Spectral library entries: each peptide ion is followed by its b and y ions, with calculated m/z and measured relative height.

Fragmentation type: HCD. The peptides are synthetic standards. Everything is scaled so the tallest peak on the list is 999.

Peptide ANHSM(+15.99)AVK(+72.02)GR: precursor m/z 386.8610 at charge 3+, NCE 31
175.1190 132 y1
186.0873 30 b2
205.5928 12 b4²⁺
216.6319 49 y3²⁺
232.1404 268 y2
266.1661 51 y4²⁺
279.1105 108 b5²⁺
301.6847 21 y5²⁺
314.6290 32 b6²⁺
323.1462 51 b3
410.1783 37 b4
432.2565 999 y3
464.2213 90 b8²⁺
487.2478 10 y8²⁺
531.3250 142 y4
544.2693 68 y9²⁺
557.2137 124 b5
602.3621 177 y5
628.2508 238 b6
727.3192 7 b7
749.3975 10 y6
836.4294 9 y7
927.4353 6 b8

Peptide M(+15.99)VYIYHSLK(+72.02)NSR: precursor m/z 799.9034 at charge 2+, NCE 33
175.1190 359 y1
247.1111 325 b2
376.1939 54 y3
410.1744 530 b3
457.2462 144 y7²⁺
523.2585 80 b4
538.7778 121 y8²⁺
576.3100 107 y4
676.8515 163 y10²⁺
689.3940 131 y5
776.4261 642 y6
913.4850 762 y7
1076.5483 999 y8
1189.6324 315 y9
1352.6957 297 y10

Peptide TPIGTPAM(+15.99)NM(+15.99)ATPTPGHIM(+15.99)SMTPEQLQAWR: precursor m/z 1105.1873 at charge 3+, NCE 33
175.1190 688 y1
199.1077 601 b2
312.1918 321 b3
369.2133 500 b4
470.2609 453 b5
801.4366 245 y6
949.4560 274 y16²⁺
1027.5320 999 y8
1128.5796 441 y9
1259.6201 266 y10
1493.6875 390 y12

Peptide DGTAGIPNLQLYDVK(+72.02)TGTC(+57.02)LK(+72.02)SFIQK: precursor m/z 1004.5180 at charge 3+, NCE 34
147.1128 810 y1
274.1034 282 b3
275.1714 524 y2
388.2554 344 y3
402.1619 852 b5
515.2460 175 b6
622.3559 999 y5
822.4720 570 y6
935.5560 557 y7
1457.7271 446 b14

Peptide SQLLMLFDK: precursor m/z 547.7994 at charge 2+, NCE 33
147.1128 365 y1
216.0979 999 b2
262.1397 239 y2
329.1819 280 b3
409.2082 442 y3
522.2922 278 y4
653.3327 428 y5
766.4167 436 y6
879.5009 656 y7

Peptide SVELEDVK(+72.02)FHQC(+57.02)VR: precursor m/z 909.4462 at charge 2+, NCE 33
175.1190 356 y1
187.1077 971 b2
274.1874 80 y2
316.1503 999 b3
429.2344 269 b4
558.2770 90 b5
673.3039 175 b6
772.3723 72 b7
972.4884 42 b8
1119.5569 38 b9
1256.6157 59 b10
1384.6743 40 b11